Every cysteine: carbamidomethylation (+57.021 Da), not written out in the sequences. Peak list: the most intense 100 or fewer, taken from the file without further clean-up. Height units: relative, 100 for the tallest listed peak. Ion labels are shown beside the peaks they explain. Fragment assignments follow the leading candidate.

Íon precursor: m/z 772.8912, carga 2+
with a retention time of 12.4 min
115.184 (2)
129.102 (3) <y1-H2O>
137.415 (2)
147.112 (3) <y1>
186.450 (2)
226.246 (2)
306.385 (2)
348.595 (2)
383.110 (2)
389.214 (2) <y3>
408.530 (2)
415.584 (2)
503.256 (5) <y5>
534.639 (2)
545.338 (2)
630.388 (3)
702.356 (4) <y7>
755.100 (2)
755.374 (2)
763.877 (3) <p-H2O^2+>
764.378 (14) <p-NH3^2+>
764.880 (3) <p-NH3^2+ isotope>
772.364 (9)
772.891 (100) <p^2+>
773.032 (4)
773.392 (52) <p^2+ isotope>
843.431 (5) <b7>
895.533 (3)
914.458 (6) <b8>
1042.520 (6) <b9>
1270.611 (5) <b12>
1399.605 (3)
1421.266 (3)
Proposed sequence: RSEQQTLAQGGNQK
Certainty: high, 90%
Monoisotopic mass: 1543.7703 Da | Precursor mass error: -1.6 ppm | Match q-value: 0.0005 | Neutral mass: 1543.768 Da

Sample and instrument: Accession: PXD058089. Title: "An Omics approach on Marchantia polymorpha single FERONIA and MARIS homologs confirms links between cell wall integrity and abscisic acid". The sample was sourced from Marchantia polymorpha. The sample: run type: fraction series; material: thallus with rhizoids; pooled conditions: Tak-1, Tak-2, Mpfer-1, Mpmri-1; extract: strong cation exchange fractionation; fraction: SCX fraction 8. Proteolysis: trypsin. Instrument = Q Exactive Plus; fragmentation = HCD.